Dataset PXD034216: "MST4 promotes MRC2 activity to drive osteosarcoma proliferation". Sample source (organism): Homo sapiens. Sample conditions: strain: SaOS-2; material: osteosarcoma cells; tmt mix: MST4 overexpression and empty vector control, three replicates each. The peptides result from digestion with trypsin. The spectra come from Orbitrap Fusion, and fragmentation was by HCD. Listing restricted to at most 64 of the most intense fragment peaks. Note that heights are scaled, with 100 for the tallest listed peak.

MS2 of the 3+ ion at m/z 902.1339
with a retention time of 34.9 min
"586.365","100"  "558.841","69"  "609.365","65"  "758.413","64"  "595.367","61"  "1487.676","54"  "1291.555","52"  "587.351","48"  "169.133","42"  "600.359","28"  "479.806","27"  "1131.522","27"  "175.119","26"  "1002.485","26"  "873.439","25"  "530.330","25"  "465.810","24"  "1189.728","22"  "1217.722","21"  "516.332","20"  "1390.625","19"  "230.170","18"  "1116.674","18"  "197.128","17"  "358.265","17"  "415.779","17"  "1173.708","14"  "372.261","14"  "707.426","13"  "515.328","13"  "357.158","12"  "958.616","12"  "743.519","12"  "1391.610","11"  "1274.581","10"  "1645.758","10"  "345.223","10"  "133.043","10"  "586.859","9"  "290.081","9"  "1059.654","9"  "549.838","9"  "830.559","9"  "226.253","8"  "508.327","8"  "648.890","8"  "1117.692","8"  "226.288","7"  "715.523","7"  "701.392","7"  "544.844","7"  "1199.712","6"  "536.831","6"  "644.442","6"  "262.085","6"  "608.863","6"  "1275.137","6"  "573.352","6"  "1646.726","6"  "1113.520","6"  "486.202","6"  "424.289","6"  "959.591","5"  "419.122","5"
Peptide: [TMT6plex]-K[TMT6plex]GVSQTGTPVC[Carbamidomethyl]EEDGDAGLGIR
Conf.: 0.99
Alternatives: n/a
PTMs: a TMT 6/10/11-plex tag on the N-terminus, a TMT 6/10/11-plex tag on K1 and carbamidomethylation on C11
Calculated mass: 2703.3903 Da
Precursor mass error: -3.9 ppm
Share of listed intensity explained: 75%
Bond coverage: 18 of 21
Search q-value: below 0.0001
Protein: TP53-binding protein 1 (TP53BP1, Q12888)
Position in protein: 1365-1386
Protein's organism: Homo sapiens
Peaks accounted for:
y1: 175.119
y3: 345.223
y5: 515.328
y6: 586.365
y7: 701.392
y8: 758.413
y9: 873.439
y10: 1002.485
y11: 1131.522
y12: 1291.555
y13: 1390.625
y14: 1487.676
y16: 1645.758
b2: 644.442
b3: 743.519
b3^2: 372.261
b4^2: 415.779
b5^2: 479.806
b6: 1059.654
b6^2: 530.330
b7: 1116.674
b7^2: 558.841
b8: 1217.722
b8^2: 609.365
b10^2: 707.426
y11-18: 1113.520
b7-18^2: 549.838
b8-18: 1199.712
b8-18^2: 600.359
b9-18^2: 648.890
a3: 715.523
a8: 1189.728
internal PV-28: 169.133
internal PV: 197.128
internal C[Carbamidomethyl]E-28: 262.085
internal C[Carbamidomethyl]E: 290.081
internal PVC[Carbamidomethyl]: 357.158
internal C[Carbamidomethyl]EE: 419.122
internal PVC[Carbamidomethyl]E: 486.202
immonium C(cam): 133.043
whole tag: 230.170